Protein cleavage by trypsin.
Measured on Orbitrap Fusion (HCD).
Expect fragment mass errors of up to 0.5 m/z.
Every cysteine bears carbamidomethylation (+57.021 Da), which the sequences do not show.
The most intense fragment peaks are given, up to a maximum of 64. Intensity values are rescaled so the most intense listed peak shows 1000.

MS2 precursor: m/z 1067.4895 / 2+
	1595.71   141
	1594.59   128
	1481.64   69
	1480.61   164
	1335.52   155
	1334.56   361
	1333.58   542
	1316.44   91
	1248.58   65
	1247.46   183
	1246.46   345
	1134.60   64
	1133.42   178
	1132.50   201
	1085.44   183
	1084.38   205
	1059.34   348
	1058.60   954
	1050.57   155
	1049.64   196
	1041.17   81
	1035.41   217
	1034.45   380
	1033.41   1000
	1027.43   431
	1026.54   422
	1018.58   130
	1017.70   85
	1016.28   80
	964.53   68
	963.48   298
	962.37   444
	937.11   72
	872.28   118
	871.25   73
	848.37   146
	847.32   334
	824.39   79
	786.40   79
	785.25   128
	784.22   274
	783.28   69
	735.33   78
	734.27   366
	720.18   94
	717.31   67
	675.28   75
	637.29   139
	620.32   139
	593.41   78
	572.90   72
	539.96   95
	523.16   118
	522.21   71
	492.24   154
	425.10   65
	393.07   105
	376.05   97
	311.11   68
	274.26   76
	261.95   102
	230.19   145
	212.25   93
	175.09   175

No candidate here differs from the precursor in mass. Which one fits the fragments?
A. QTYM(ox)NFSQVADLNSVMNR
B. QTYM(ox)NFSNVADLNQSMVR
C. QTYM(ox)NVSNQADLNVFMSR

Candidate B. Number of matched b and y ions: 11 for A, 17 for B and 8 for C.

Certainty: confident, 99%
Identified fragments:
  1033.41 y(9)
  1058.60 precursor-H2O^2
  1333.58 y(12)
  962.37 y(8)
  1034.45 y(9) iso1
  734.27 y(6)
  1334.56 y(12) iso1
  1059.34 precursor-NH3^2
  1246.46 y(11)
  847.32 y(7)
  963.48 y(8) iso1
  784.22 b(6)-NH3
  1084.38 b(9)-NH3
  1132.50 y(10)
  1247.46 y(11) iso1
  1133.42 y(10) iso1
  175.09 y(1)
  1480.61 y(13)
  492.24 y(4)
  848.37 y(7) iso1
  230.19 b(2)
  1595.71 y(14) iso1
  620.32 y(5)
  1594.59 y(14)
  785.25 b(6)-NH3 iso1
  523.16 b(4)-NH3
  393.07 b(3)
  376.05 b(3)-NH3
  1316.44 y(12)-NH3
  735.33 y(6) iso1
  274.26 y(2)
  871.25 b(7)-NH3
  522.21 b(4)-H2O
  1481.64 y(13) iso1
  783.28 b(6)-H2O
  717.31 y(6)-NH3